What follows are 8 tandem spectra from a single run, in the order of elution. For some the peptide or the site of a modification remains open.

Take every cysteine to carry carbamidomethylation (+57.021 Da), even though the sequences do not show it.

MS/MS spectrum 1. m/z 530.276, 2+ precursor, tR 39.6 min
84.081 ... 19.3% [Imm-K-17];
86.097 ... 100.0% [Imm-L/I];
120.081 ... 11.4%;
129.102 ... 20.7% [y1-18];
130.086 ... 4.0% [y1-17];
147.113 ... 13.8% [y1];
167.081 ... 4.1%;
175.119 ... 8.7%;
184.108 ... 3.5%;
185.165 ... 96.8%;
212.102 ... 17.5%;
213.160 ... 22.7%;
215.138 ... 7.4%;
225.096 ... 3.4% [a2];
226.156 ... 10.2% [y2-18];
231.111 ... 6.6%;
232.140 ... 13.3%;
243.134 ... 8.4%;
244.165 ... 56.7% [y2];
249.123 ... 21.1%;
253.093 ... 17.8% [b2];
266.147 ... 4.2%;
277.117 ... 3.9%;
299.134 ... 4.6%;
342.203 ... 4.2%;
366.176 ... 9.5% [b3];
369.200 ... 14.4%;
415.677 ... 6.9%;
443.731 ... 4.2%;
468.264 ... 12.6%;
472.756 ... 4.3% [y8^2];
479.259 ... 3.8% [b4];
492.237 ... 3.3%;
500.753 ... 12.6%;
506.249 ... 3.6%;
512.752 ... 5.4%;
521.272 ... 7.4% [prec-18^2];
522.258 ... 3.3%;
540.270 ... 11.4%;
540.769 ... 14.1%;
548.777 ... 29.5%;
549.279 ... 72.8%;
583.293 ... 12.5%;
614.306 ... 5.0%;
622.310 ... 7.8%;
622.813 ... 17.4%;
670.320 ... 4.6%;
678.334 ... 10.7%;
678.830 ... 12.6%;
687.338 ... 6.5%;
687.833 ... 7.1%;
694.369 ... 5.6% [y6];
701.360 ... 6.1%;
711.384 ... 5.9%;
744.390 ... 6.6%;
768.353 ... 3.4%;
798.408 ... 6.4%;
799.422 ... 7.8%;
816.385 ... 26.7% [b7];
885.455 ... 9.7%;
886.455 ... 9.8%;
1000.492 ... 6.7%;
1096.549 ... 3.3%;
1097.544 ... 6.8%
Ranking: {"DHIIISDPK with a sodium ion in place of a proton (+21.982 Da) (unlocalised)": "90%"}

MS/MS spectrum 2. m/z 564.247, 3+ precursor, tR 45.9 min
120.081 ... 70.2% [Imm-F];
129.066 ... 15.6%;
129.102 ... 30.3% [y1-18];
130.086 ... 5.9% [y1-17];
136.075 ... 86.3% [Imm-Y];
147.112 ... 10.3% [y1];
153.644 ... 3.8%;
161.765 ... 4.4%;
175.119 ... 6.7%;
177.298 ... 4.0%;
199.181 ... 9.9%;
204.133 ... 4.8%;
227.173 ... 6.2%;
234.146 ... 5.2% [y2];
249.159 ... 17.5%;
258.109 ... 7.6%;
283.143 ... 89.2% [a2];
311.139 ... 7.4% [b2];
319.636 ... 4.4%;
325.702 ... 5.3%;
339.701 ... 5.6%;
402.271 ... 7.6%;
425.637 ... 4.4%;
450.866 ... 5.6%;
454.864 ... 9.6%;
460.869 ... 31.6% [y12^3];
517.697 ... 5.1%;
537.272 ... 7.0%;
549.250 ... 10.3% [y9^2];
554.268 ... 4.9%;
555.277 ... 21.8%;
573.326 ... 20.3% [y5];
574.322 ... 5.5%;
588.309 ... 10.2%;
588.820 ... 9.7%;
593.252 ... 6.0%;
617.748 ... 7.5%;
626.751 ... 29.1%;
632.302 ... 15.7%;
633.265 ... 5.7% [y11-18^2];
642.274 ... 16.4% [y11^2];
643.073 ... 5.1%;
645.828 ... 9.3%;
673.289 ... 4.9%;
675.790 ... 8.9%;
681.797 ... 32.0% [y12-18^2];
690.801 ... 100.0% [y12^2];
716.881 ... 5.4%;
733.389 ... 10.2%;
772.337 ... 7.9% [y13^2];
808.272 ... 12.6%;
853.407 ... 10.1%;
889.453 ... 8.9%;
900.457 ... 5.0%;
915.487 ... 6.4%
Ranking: {"FYPGEEKNDPELSK + a calcium ion in place of two protons (+37.947 Da) (site open)": "90%"}

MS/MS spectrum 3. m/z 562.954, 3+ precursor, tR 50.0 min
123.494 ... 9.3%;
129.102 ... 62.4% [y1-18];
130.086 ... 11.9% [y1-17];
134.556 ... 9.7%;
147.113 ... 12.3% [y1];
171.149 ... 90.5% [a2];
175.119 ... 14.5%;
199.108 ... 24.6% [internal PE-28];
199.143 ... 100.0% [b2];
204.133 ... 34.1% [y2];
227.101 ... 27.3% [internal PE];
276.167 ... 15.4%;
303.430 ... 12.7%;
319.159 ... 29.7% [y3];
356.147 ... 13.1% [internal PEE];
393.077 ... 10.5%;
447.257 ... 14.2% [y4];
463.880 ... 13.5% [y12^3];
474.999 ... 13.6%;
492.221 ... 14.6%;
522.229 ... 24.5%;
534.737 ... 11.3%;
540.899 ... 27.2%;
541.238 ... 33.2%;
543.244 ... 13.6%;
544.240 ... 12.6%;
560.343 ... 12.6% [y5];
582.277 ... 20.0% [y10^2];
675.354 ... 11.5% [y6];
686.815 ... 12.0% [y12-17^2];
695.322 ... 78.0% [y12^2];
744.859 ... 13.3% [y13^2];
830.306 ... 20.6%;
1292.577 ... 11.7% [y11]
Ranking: {"VVVPEEEETDIKN[+0.9840]GK": "99%"}

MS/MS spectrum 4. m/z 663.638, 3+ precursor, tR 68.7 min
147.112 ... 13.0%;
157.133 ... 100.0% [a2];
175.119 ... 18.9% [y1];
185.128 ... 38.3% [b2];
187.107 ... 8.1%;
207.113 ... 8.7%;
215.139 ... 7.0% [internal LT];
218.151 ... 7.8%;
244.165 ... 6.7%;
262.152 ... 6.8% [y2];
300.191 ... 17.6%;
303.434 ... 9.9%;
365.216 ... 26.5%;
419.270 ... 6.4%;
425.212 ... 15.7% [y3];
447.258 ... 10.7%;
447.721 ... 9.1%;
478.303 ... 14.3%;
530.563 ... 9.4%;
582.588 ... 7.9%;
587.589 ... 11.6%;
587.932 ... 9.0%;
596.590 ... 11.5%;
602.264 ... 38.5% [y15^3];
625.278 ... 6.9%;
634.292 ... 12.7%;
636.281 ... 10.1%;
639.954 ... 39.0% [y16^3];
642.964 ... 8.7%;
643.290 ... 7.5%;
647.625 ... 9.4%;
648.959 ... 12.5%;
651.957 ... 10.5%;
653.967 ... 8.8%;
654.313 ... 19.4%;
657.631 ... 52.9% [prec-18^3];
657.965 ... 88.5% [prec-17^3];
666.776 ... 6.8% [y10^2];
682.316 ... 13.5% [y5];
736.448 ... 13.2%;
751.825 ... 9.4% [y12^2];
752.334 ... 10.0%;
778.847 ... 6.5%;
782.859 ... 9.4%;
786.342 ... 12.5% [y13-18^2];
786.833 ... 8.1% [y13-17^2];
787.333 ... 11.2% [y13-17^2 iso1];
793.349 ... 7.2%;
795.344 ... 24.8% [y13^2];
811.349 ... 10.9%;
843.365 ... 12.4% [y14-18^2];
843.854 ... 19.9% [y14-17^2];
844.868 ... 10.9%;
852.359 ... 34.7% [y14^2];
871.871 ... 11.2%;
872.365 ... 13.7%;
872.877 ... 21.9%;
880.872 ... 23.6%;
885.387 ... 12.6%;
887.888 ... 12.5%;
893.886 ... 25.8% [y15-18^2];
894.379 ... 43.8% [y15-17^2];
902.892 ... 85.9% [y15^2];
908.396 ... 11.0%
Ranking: {"ALTNSGINIQQEQEYSR and a calcium ion in place of two protons (+37.947 Da), position not fixed by the fragments": "90%"}

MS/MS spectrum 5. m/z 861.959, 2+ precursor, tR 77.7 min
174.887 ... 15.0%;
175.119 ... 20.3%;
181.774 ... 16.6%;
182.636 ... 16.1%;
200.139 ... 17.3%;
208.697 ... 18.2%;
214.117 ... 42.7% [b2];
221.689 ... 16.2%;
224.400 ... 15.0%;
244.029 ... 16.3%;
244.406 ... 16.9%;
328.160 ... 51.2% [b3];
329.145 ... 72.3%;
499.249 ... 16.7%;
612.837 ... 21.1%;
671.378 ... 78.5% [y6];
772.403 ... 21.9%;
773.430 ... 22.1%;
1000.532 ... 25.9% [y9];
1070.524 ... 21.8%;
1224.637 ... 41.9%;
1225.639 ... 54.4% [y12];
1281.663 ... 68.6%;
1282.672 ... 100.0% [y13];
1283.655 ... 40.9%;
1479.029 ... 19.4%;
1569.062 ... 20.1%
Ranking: {"VNNIGPGAIN[+0.9840]TPINAEK": "55%", "VNN[+0.9840]IGPGAINTPINAEK": "30%", "something else": "15%"}
The peaks do not settle the modification site.

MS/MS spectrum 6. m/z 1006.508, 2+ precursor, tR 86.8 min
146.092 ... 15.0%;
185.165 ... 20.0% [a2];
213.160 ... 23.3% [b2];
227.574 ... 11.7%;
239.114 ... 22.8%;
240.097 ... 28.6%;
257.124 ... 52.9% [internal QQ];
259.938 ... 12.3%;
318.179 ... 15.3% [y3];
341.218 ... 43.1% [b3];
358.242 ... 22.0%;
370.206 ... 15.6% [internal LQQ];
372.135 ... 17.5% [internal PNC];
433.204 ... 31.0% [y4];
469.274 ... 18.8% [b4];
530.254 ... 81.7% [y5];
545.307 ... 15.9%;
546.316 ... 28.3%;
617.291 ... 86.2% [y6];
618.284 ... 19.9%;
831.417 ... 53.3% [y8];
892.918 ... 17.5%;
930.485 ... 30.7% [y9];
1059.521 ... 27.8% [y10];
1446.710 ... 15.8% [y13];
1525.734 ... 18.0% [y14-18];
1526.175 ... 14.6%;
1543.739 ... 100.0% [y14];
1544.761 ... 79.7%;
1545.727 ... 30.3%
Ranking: {"VLQQPNCLEVTISPN[+0.9840]GNK": "95%"}

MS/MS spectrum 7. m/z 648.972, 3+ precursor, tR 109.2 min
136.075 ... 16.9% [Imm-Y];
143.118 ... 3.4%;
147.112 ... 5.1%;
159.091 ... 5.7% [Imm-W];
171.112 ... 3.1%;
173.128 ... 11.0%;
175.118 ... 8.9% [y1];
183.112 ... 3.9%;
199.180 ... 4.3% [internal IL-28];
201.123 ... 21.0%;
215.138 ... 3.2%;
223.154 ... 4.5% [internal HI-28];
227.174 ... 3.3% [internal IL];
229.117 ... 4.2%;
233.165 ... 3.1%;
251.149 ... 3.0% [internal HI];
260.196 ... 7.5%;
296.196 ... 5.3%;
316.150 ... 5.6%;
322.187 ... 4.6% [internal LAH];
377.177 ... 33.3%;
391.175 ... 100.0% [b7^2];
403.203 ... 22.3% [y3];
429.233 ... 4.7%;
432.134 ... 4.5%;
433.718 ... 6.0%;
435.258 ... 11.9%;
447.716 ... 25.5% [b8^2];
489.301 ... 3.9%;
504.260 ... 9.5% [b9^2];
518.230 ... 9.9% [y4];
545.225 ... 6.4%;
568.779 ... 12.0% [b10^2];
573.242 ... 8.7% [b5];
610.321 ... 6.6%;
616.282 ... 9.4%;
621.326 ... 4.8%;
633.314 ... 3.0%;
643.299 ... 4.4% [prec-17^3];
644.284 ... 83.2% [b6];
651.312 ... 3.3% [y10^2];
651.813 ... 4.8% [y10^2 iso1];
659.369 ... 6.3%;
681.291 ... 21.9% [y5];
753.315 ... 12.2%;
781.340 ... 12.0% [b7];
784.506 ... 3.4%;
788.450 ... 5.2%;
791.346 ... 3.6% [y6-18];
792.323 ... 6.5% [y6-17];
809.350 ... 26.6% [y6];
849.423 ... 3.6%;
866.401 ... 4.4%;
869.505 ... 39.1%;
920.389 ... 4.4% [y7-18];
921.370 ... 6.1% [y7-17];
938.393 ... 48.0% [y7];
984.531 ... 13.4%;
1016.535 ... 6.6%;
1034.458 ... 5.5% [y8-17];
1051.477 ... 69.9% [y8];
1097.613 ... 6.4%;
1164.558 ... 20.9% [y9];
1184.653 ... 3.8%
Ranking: {"M[+15.9949]S[-18.0106]GWLAHILEQYDNNR": "75%", "MS[-18.0106]GW[+15.9949]LAHILEQYDNNR": "10%", "something else": "15%"}
The peaks do not settle the modification site.

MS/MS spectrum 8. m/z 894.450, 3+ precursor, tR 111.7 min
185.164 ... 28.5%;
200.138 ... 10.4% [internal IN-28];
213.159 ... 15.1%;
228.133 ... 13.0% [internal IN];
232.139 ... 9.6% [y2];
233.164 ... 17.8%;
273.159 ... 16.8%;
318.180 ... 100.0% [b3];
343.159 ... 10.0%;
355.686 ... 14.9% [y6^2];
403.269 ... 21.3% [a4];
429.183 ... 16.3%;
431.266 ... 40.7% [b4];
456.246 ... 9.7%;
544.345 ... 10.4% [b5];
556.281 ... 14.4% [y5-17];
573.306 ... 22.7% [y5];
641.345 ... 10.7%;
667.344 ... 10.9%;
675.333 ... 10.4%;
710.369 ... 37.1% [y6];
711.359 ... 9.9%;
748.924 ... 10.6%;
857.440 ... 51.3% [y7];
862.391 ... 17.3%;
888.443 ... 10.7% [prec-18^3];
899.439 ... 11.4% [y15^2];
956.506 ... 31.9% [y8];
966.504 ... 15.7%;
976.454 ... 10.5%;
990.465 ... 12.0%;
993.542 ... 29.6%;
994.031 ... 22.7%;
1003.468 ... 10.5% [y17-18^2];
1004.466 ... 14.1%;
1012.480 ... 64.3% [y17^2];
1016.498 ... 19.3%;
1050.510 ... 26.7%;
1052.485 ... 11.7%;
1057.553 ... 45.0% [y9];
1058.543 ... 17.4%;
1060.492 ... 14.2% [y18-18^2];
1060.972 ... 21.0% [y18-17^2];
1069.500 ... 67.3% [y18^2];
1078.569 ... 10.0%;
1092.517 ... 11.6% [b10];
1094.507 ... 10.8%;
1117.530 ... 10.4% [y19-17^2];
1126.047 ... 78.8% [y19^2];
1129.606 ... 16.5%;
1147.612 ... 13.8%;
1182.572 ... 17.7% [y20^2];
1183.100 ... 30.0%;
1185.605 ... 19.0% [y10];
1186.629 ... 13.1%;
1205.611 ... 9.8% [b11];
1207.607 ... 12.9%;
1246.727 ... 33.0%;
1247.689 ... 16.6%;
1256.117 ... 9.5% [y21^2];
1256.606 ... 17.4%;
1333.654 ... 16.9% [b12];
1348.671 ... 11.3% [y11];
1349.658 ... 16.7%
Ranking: {"GLFIINPEGELQYQTVFHNNIGR and a sodium ion in place of a proton (+21.982 Da), position not fixed by the fragments": "90%"}

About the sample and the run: This one is from Bacillus atrophaeus ATCC 9372. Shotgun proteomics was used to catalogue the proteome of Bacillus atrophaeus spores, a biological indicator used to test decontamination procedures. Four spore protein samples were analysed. Sample conditions: strain: ATCC 9372; material: spores; extract: SDS-PAGE single band, trypsin digest. Enzymatic digestion was performed using trypsin. MS/MS acquired on Q Exactive HF.